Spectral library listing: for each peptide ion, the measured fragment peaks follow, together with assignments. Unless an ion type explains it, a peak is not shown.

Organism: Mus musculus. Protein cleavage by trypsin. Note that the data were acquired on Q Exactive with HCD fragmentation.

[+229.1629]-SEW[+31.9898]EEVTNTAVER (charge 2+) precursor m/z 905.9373
mz: 112.0874; rel_int: 8; annotation: imm R-NH3
mz: 157.1084; rel_int: 6; annotation: y1-H2O
mz: 158.0924; rel_int: 14; annotation: y1-NH3
mz: 175.1192; rel_int: 89; annotation: y1
mz: 198.0877; rel_int: 10; annotation: internal TN-H2O
mz: 201.1237; rel_int: 6; annotation: internal VT
mz: 216.0981; rel_int: 16; annotation: internal TN
mz: 229.1189; rel_int: 9; annotation: internal EV
mz: 230.1705; rel_int: 100; annotation: intact tag
mz: 287.1355; rel_int: 14; annotation: y2-NH3
mz: 289.2080; rel_int: 20; annotation: a1
mz: 299.1354; rel_int: 17; annotation: internal TNT-H2O
mz: 304.1620; rel_int: 9; annotation: y2
mz: 317.1457; rel_int: 6; annotation: internal TNT
mz: 317.2026; rel_int: 34; annotation: b1
mz: 386.2037; rel_int: 9; annotation: y3-NH3
mz: 403.2306; rel_int: 7; annotation: y3
mz: 418.2501; rel_int: 16; annotation: a2
mz: 446.2455; rel_int: 33; annotation: b2
mz: 474.2669; rel_int: 12; annotation: y4
mz: 575.3163; rel_int: 8; annotation: y5
mz: 636.3183; rel_int: 12; annotation: a3
mz: 664.3138; rel_int: 19; annotation: b3
mz: 672.3332; rel_int: 5; annotation: y6-NH3
mz: 689.3577; rel_int: 10; annotation: y6
mz: 765.3610; rel_int: 16; annotation: a4
mz: 790.4059; rel_int: 13; annotation: y7
mz: 793.3564; rel_int: 28; annotation: b4
mz: 889.4767; rel_int: 22; annotation: y8
mz: 894.4058; rel_int: 19; annotation: a5
mz: 896.9314; rel_int: 19; annotation: p-H2O^2
mz: 922.3998; rel_int: 75; annotation: b5
mz: 993.4735; rel_int: 9; annotation: a6
mz: 1018.5154; rel_int: 16; annotation: y9
mz: 1021.4669; rel_int: 42; annotation: b6
mz: 1122.5192; rel_int: 13; annotation: b7
mz: 1147.5656; rel_int: 12; annotation: y10
mz: 1236.5607; rel_int: 7; annotation: b8
mz: 1348.6007; rel_int: 22; annotation: y11-NH3
mz: 1349.6068; rel_int: 24; annotation: y11-NH3 13C
Posterior probability: 90%

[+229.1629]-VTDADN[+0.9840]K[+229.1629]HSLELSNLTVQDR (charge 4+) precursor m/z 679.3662
mz: 102.0556; rel_int: 8; annotation: imm E
mz: 110.0717; rel_int: 83; annotation: imm H
mz: 158.0926; rel_int: 12; annotation: y1-NH3
mz: 173.1287; rel_int: 30; annotation: internal SL-CO
mz: 175.1191; rel_int: 86; annotation: y1
mz: 201.1236; rel_int: 18; annotation: internal SL
mz: 202.0825; rel_int: 9; annotation: internal SN
mz: 215.1392; rel_int: 8; annotation: internal LT
mz: 225.0985; rel_int: 10; annotation: internal HS
mz: 228.1346; rel_int: 8; annotation: internal NL
mz: 230.1704; rel_int: 100; annotation: intact tag
mz: 290.1461; rel_int: 15; annotation: y2
mz: 301.2440; rel_int: 17; annotation: a1
mz: 329.2388; rel_int: 29; annotation: b1
mz: 401.1780; rel_int: 14; annotation: y3-NH3
mz: 418.2047; rel_int: 22; annotation: y3
mz: 430.2862; rel_int: 10; annotation: b2
mz: 447.5791; rel_int: 46; annotation: b8^3
mz: 473.2927; rel_int: 11; annotation: internal N[+0.9840]K[+229.1629]
mz: 476.5896; rel_int: 49; annotation: b9^3
mz: 495.3247; rel_int: 10; annotation: internal K[+229.1629]H
mz: 514.2850; rel_int: 12; annotation: b10^3
mz: 517.2736; rel_int: 40; annotation: y4
mz: 545.3139; rel_int: 93; annotation: b3
mz: 557.2986; rel_int: 48; annotation: b11^3
mz: 594.9935; rel_int: 9; annotation: b12^3
mz: 602.3354; rel_int: 90; annotation: b7^2
mz: 616.3507; rel_int: 17; annotation: b4
mz: 618.3211; rel_int: 74; annotation: y5
mz: 670.8641; rel_int: 17; annotation: b8^2
mz: 731.3738; rel_int: 63; annotation: b5
mz: 835.4433; rel_int: 12; annotation: b11^2
mz: 845.4502; rel_int: 20; annotation: y7
mz: 846.3994; rel_int: 43; annotation: b6
mz: 915.4545; rel_int: 10; annotation: y8-NH3
mz: 932.4809; rel_int: 32; annotation: y8
mz: 1045.5654; rel_int: 12; annotation: y9
mz: 1174.6082; rel_int: 7; annotation: y10
Posterior probability: 99%